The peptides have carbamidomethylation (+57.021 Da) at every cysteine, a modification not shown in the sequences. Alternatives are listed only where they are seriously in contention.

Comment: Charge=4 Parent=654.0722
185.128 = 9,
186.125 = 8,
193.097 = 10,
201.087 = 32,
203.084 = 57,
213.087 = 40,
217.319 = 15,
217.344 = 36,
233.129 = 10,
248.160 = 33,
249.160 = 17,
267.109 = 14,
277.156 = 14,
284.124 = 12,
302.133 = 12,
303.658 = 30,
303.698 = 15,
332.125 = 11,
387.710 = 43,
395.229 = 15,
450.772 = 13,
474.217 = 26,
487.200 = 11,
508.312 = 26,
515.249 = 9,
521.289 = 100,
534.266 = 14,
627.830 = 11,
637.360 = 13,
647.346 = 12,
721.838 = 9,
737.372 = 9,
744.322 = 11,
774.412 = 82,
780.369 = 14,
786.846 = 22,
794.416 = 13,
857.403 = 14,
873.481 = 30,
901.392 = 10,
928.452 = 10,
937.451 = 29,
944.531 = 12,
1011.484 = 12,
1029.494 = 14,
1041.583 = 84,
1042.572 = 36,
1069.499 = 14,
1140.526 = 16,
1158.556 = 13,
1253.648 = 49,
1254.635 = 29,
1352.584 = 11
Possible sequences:
- MAETALKEHGYEPDPAVHEIFTK, probability 99%
PTMs: none | Molecular formula: C117H177N29O37S | Calculated mass: 2612.2581 Da | Share of listed intensity explained: 61% | Protein: Formate acetyltransferase (pfl, Q59934) | Location: 118-140 | Taxon: Streptococcus mutans | Observed mass: 2612.260 Da | Stretches of unproven order: M1-A2, T4-H9, G10-E12, P13-D14, P15-A16, T22-K23
Peak labels: 521.289 y9++, 1041.583 y9, 774.412 y6, 203.084 b2, 1253.648 y11, 387.710 y6++, 213.087 PD internal, 248.160 y2, 201.087 AE internal, 873.481 y7, 508.312 y4, 786.846 b14++, 395.229 y3, 857.403 b8-NH3, 534.266 PAVHE internal, 267.109 EH internal, 637.360 y5, 647.346 PAVHEI internal, 284.124 DPA internal, 1011.484 b9, 302.133 AET internal, 332.125 b3, 185.128 AL internal

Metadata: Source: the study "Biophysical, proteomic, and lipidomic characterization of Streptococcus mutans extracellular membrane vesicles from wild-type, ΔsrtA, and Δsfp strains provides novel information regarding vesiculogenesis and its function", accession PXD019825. Taxon: Streptococcus mutans serotype C. Streptococcus mutans wild type and deletion mutants of sortase A and the 4'-phosphopantetheinyl transferase Sfp were compared. These runs are the proteomes of cytoplasmic membrane preparations from each strain. The design tests how the gene deletions change the membrane proteome. Sample conditions: material: cytoplasmic membrane; medium: Terleckyj defined medium; genotype: wild type. The proteins had been digested by trypsin. Measured on Q Exactive HF.